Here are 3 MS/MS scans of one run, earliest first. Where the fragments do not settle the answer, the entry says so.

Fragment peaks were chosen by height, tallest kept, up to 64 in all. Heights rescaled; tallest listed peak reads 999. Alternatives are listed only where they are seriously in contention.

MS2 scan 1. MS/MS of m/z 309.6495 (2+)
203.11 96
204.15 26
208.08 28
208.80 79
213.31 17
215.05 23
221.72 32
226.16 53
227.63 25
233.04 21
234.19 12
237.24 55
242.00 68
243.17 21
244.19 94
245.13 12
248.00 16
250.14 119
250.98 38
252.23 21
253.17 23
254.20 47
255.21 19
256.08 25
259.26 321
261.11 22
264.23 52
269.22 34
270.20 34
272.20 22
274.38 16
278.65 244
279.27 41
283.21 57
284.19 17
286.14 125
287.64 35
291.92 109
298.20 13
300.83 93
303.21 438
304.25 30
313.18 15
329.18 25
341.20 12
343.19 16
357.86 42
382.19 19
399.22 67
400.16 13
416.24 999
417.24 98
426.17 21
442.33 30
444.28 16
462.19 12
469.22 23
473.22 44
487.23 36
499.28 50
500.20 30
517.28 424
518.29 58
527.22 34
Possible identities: no reliable match

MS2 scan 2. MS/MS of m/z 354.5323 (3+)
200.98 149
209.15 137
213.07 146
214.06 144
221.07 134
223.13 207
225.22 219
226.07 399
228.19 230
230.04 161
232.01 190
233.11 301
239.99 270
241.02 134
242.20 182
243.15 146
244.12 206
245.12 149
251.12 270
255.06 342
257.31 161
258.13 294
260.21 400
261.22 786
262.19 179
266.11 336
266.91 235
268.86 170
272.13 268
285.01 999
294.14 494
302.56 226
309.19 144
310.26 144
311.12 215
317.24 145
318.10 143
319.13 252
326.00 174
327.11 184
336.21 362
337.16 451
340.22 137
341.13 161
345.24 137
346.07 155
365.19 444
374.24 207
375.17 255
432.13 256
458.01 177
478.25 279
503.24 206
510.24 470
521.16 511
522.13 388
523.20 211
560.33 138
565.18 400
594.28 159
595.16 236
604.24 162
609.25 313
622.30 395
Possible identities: no confident match

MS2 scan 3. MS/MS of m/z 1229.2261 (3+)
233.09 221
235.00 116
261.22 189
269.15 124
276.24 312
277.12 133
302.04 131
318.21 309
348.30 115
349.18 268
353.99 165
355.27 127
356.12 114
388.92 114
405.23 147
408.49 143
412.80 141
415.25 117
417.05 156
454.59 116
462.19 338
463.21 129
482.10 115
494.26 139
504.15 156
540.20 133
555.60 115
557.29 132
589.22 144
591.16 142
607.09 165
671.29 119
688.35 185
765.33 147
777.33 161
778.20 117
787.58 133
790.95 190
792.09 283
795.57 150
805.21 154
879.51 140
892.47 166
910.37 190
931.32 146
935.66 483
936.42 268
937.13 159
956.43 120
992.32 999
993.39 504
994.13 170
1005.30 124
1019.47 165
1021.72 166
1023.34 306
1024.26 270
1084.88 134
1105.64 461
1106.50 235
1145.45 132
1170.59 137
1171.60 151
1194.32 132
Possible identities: no reliable match

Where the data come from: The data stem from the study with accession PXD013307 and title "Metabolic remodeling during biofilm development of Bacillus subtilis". The sample material stems from Bacillus subtilis subsp. subtilis NCIB 3610 = ATCC 6051 = DSM 10. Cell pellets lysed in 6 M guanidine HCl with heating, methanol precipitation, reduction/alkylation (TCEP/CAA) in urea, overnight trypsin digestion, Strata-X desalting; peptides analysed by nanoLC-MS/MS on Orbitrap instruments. Experimental condition: strain: NCIB 3610; material: pellicle biofilm cells; time: 28 h. Cleavage enzyme: trypsin. How were the ions fragmented? By HCD. Fragment tolerance: 0.5 m/z.